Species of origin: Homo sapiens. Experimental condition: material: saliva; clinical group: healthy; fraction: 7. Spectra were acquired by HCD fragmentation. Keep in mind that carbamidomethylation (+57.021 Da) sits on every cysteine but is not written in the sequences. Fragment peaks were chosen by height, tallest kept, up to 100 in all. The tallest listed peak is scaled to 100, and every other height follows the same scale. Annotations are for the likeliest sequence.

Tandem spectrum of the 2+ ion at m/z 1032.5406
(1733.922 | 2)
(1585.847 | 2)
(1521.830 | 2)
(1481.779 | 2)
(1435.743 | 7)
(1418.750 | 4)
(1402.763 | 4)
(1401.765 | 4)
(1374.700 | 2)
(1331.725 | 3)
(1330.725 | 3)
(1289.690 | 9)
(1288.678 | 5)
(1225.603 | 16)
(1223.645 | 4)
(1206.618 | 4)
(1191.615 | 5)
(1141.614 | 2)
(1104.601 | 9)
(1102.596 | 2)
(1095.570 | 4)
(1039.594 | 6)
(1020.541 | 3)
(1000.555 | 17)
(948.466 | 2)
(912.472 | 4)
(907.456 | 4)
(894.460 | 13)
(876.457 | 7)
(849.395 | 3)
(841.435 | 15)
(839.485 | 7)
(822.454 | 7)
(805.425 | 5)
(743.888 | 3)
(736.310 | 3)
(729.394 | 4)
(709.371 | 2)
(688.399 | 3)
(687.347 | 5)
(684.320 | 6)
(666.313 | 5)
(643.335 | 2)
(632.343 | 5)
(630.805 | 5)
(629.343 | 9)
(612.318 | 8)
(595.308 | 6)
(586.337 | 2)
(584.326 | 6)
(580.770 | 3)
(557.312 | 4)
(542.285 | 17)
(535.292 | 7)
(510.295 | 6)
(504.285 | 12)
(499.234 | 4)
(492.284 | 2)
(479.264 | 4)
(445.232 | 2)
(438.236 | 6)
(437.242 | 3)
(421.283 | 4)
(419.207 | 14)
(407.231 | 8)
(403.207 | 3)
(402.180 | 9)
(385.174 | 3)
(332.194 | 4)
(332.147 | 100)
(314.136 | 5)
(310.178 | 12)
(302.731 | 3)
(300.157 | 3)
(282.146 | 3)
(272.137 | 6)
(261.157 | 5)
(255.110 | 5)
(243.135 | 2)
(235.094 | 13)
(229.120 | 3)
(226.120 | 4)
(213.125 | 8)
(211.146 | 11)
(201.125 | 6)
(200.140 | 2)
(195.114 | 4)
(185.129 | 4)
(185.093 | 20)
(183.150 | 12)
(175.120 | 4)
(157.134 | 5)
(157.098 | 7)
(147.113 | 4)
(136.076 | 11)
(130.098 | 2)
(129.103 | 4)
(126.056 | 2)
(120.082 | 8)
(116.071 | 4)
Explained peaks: 120.082 [F immonium] | 157.098 [internal PS-CO] | 183.150 [internal PI-CO] | 185.093 [internal PS] | 211.146 [internal PI] | 235.094 [y(2)] | 255.110 [b(2)-NH3] | 272.137 [b(2)] | 282.146 [internal PTT-H2O] | 300.157 [internal PTT] | 314.136 [y(3)-H2O] | 332.147 [y(3)] | 385.174 [internal PESA] | 402.180 [b(3)-NH3] | 419.207 [b(3)] | 421.283 [internal PIPI] | 437.242 [internal PIPE] | 445.232 [y(4)] | 499.234 [b(4)-NH3] | 510.295 [internal PTTPL] | 542.285 [y(5)] | 595.308 [internal PIPESA] | 629.343 [b(5)] | 643.335 [y(6)] | 709.371 [b(6)-NH3] | 822.454 [b(7)-NH3] | 839.485 [b(7)] | 841.435 [y(8)] | 894.460 [y(9)-H2O] | 912.472 [y(9)] | 1206.618 [b(11)-NH3] | 1223.645 [b(11)] | 1225.603 [y(12)] | 1435.743 [y(14)]
Interpretation: RN[+0.9840]FPIPIPESAPTTPLPSE 0.70; else R[+0.9840]NFPIPIPESAPTTPLPSE 0.25
Protein: Follicular dendritic cell secreted peptide (FDCSP, Q8NFU4)
Location: 66-84
Organism: Homo sapiens
Neutral mass: 2063.067 Da